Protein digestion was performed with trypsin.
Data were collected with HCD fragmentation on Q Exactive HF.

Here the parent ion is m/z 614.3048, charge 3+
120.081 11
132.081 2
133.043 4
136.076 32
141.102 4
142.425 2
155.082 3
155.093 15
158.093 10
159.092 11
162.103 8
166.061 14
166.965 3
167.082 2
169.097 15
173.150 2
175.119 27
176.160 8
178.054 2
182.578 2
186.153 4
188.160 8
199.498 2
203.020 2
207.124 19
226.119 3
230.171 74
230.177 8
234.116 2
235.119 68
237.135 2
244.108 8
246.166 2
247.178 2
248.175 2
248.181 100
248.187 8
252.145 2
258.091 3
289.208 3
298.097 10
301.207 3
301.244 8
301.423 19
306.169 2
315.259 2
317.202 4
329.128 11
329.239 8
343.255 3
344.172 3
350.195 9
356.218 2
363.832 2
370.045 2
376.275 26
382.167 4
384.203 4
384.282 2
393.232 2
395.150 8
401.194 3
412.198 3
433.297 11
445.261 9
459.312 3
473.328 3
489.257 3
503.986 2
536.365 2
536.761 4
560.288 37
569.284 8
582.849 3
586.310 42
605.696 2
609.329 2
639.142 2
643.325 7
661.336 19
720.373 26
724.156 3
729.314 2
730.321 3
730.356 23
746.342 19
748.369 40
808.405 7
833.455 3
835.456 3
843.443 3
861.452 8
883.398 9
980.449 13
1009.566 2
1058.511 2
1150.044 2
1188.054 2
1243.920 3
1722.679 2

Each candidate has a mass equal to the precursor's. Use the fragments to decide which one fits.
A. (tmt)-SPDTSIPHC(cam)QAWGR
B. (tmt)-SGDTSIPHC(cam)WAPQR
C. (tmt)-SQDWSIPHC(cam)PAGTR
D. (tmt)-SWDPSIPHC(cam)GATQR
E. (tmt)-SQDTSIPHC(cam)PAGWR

Option: E; peptide: (tmt)-SQDTSIPHC(cam)PAGWR.

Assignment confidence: 0.99
Interpreted peaks:
- cleaved tag, 230.17
- y(5), 586.31
- b(5), 748.37
- b(3), 560.29
- y(1), 175.12
- a(5), 720.37
- b(5)-18, 730.36
- b(4), 661.34
- y(6), 746.34
- y(8), 980.45
- W immonium, 159.09
- int. C(cam)PA, 329.13
- y(1)-17, 158.09
- y(7), 883.40
- b(2), 445.26
- y(5)-17, 569.28
- b(6), 861.45
- int. PHC(cam), 395.15
- b(4)-18, 643.33
- b(1), 317.20
- C(cam) immonium, 133.04
- a(1), 289.21
- a(6), 833.46
- y(3)-17, 401.19
- b(6)-18, 843.44
- y(2)-17, 344.17
- int. PAGW, 412.20
- y(4), 489.26
- int. PAG, 226.12
- y(6)-17, 729.31